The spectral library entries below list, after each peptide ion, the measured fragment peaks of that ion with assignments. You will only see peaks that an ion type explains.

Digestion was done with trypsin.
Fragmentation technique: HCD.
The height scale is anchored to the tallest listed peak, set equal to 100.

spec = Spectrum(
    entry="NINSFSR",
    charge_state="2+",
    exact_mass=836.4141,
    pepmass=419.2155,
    msms=[(723.3730, 9, "y6"), (610.3008, 100, "y5"), (593.2689, 6, "y5-NH3"), (592.2897, 7, "y5-H2O"), (496.2509, 19, "y4"), (429.2110, 4, "b4"), (410.6968, 10, "precursor-NH3++"), (409.2206, 7, "y3"), (362.1931, 8, "y6++"), (342.1783, 5, "b3"), (228.1329, 39, "b2"), (200.1379, 91, "a2"), (120.0793, 6, "imm F")]
)
Estimated probability: 90%

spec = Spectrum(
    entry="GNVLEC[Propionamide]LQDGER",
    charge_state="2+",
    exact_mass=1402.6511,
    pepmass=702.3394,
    msms=[(1133.5253, 22, "y9"), (1020.4341, 31, "y8"), (891.4032, 28, "y7"), (783.3843, 12, "b7-NH3"), (717.3519, 21, "y6"), (693.3336, 13, "precursor-H2O++"), (587.2418, 10, "y5-NH3"), (567.2667, 13, "y9++"), (513.2609, 11, "b5"), (476.2112, 16, "y4"), (446.2086, 15, "y7++"), (384.2275, 19, "b4"), (361.1841, 19, "y3"), (356.2305, 8, "a4"), (271.1394, 100, "b3"), (243.1490, 20, "a3"), (172.0708, 74, "b2")]
)
Estimated probability: 90%